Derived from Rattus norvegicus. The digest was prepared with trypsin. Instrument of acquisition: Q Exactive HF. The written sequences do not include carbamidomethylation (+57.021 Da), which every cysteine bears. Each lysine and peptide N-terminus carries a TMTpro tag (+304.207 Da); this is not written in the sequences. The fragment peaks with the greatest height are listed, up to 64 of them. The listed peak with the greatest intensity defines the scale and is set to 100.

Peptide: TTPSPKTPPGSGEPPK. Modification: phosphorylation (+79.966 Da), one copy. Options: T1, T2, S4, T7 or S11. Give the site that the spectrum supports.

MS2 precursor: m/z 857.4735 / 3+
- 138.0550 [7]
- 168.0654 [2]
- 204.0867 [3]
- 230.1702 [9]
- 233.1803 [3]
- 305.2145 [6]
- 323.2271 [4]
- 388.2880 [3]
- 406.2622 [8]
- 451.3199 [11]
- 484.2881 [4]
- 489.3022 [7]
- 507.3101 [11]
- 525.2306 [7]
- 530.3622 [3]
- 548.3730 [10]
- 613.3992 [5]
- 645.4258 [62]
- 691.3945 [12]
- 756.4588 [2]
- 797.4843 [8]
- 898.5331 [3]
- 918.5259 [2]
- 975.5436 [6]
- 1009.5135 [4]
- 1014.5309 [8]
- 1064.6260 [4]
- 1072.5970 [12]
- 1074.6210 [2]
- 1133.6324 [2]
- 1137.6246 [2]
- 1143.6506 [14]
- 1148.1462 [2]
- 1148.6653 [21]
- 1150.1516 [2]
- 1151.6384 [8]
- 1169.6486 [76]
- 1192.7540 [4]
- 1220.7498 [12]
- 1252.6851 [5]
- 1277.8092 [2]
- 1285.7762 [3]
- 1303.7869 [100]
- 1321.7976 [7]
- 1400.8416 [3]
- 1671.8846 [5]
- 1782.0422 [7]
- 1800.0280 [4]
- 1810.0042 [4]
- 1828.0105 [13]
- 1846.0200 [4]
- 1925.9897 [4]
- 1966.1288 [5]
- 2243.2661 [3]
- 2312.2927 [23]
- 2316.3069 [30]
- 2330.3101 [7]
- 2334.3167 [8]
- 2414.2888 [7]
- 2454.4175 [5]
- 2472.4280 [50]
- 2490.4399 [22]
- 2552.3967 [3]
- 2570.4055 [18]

The modification is assigned to T7: TTPSPKT[+79.9663]PPGSGEPPK. Supporting ion data: b4 at 691.3945 and b6 at 1220.7498. Fit: T7, not S4. Compatible with y7 at 975.5436, y8 at 1072.5970 and y9 at 1169.6486: T7. Not compatible: S11. T7 accounts for b2 at 507.3101, b4 at 691.3945 and b6 at 1220.7498, which T2 cannot do.

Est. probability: 99%
Peak labels:
- 1303.7869: b7-H3PO4
- 1169.6486: y9
- 645.4258: y3
- 2570.4055: precursor
- 1828.0105: b13-H3PO4
- 1220.7498: b6
- 691.3945: b4
- 1072.5970: y8
- 507.3101: b2
- 451.3199: y1
- 548.3730: y2
- 406.2622: b1
- 1151.6384: y9-H2O
- 1782.0422: y12-H3PO4
- 525.2306: internal PPGSGE
- 489.3022: b2-H2O
- 305.2145: whole tag
- 975.5436: y7
- 1966.1288: y14-H3PO4
- 1252.6851: y10-H3PO4
- 1192.7540: a6
- 1925.9897: b13
- 1400.8416: b8-H3PO4
- 530.3622: y2-H2O
- 918.5259: y6
- 756.4588: y4-H2O